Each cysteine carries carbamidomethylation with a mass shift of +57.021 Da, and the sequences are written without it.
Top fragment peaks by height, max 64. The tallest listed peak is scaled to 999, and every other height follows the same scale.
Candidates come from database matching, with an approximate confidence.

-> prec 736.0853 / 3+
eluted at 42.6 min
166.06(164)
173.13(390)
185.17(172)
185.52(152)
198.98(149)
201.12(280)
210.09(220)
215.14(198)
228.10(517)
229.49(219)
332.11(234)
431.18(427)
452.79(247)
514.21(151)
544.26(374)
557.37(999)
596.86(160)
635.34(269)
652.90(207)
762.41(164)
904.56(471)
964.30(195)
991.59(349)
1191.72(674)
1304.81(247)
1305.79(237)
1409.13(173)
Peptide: ASSLSDEVLISLSPHIPISIK (0.90)
Mods: none | Matched intensity: 63% | Backbone bonds with an ion: 5 of 20 | Measured neutral mass: 2205.234 Da | Order taken from the database: A1-L9, S11-L12, P14-I16, P17-K21
Peak annotations: 173.13 is int SL-CO, 201.12 is int SL, 228.10 is b3-H2O, 332.11 is int SDE, 431.18 is int SDEV, 452.79 is y8++, 557.37 is y5, 652.90 is y12++, 904.56 is y8, 991.59 is y9, 1191.72 is y11, 1304.81 is y12

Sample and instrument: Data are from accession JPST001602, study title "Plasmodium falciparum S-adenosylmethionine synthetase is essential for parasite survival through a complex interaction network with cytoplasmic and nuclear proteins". The sample: organism: Plasmodium falciparum; strain: NF54; extract: streptavidin pull-down of biotinylated proteins; method: nanoLC-MS/MS Orbitrap Exploris 480 DDA positive mode. Proteolysis was carried out with trypsin. Peptides were fragmented with HCD.